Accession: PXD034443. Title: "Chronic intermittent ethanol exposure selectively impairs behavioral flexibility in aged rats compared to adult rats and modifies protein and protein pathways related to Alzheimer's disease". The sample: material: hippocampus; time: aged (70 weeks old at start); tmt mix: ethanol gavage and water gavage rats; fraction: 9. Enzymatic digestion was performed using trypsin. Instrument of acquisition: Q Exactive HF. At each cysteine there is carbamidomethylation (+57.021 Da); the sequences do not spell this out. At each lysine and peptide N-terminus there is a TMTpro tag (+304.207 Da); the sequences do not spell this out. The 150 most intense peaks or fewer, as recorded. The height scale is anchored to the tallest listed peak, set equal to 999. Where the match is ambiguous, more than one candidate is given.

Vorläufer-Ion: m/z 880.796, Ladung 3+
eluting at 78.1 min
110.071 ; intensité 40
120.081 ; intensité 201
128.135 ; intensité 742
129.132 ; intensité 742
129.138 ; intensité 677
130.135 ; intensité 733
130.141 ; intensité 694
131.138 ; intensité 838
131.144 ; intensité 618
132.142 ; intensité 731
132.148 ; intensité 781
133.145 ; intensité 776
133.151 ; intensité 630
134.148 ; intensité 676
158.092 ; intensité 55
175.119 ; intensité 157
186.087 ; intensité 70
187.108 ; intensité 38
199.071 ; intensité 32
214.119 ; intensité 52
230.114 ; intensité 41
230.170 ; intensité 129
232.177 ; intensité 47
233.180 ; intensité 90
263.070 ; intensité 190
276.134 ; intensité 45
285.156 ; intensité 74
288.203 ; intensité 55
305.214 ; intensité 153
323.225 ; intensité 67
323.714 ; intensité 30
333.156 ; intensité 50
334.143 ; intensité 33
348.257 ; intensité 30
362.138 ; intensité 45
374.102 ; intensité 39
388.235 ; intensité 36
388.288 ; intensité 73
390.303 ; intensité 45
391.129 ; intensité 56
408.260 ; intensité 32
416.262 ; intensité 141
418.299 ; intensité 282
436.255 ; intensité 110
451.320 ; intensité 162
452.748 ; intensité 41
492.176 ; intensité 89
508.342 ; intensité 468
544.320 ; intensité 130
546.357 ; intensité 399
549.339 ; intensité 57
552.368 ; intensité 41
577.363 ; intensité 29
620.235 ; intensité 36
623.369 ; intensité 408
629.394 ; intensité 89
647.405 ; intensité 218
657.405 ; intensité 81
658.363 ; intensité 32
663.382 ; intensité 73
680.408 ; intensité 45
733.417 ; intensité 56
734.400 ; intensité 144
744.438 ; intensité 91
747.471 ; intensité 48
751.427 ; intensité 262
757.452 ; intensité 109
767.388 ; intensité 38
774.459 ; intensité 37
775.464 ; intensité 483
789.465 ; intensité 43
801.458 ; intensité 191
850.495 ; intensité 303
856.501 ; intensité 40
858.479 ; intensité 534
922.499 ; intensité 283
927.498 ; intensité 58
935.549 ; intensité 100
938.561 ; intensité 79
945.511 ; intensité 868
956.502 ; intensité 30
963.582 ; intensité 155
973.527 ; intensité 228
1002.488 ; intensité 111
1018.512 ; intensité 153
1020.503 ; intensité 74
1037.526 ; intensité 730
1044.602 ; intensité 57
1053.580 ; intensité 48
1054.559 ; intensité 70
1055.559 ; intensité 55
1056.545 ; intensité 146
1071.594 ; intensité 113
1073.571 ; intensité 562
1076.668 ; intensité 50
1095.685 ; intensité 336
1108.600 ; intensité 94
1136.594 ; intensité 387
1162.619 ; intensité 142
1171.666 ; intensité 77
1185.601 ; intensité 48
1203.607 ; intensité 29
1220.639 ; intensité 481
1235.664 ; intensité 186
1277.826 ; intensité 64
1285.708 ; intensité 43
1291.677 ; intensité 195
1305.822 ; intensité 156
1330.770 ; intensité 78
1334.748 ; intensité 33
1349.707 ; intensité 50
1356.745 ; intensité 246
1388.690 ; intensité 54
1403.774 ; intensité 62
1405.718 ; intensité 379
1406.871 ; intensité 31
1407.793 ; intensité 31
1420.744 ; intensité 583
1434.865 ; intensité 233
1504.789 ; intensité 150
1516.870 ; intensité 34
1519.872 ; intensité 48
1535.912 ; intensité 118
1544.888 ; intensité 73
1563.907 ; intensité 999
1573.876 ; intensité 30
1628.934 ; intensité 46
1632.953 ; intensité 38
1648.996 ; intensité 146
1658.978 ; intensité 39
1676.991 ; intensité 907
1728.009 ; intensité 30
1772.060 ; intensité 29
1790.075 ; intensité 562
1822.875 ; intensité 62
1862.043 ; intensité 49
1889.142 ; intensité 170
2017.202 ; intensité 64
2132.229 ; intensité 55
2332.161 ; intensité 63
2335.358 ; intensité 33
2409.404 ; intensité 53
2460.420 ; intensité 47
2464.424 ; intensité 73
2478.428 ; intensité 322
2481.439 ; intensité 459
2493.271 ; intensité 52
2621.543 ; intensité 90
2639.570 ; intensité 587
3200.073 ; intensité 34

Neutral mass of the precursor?
Applying (m/z − 1.00728) × 3 yields 2639.366 Da.

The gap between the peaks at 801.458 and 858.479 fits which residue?
The gap amounts to 57.021; the matching residue is glycine (G) at residue mass 57.021.

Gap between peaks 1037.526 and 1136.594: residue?
That is a gap of 99.068, so it matches valine (V) (residue mass 99.068).

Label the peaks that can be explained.
- y1 +R, 175.12
- y2 +L, 288.20
- y4 +GA, 416.26
- y5 +Q, 544.32
- y6 +I, 657.41
- y7 +S, 744.44
- y8 +G, 801.46
- y9 +G, 858.48
- y10 +S, 945.51
- y11 +Q, 1073.57
- y12 +F, 1220.64
- y13 +A, 1291.68
- y14 +N, 1405.72
- y15 +V, 1504.79
- b1 +I, 418.30
- b2 +Q, 546.36
- b3 +T, 647.41
- b4 +Q, 775.46
- b5 +M(ox), 922.50
- b6 +D, 1037.53
- b7 +V, 1136.59
- b8 +V, 1235.66
- b9 +N, 1349.71
- b10 +A, 1420.74
- y1-NH3, 158.09
- y10-H2O, 927.50
- y11-NH3, 1056.55
- y12-NH3, 1203.61
- y14-NH3, 1388.69
- b3-H2O, 629.39
- b4-H2O, 757.45
- b6-CH4SO, 973.53
- b6-NH3, 1020.50
- b8-CH4SO, 1171.67
- b9-CH4SO, 1285.71
- b10-CH4SO, 1356.75
- a1, 390.30
- a4, 747.47
- a7, 1108.60
- internal-NA, 186.09
- internal-VN, 214.12
- internal-QT, 230.11
- internal-M(ox)D, 263.07
- internal-FQ, 276.13
- internal-VNA, 285.16
- internal-NAF, 333.16
- internal-M(ox)DV, 362.14
- internal-QM(ox)D, 391.13
- internal-TQM(ox)D, 492.18
- F immonium, 120.08
- whole tag, 305.21
- tag reporter, 128.14
- tag reporter, 129.13
- tag reporter, 129.14
- tag reporter, 130.14
- tag reporter, 130.14
- tag reporter, 131.14
- tag reporter, 131.14
- tag reporter, 132.14
- tag reporter, 132.15
- tag reporter, 133.15
- tag reporter, 133.15
- tag reporter, 134.15

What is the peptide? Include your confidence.
IQTQM(ox)DVVNAFQSGGSIQGALR
ID confidence: secure

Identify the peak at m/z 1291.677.
m/z: 1291.677 | Ion: y13 | Description: the last 13 residues (AFQSGGSIQGALR), charge 1+

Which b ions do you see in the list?
b1, b2, b3, b4, b5, b6, b7, b8, b9 and b10.

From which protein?
Isoform D of Plasma membrane calcium-transporting ATPase 1 (Atp2b1, P11505-1), residues 1114 to 1135; number of other genes with the same peptide: 4.

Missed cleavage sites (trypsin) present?
Zero.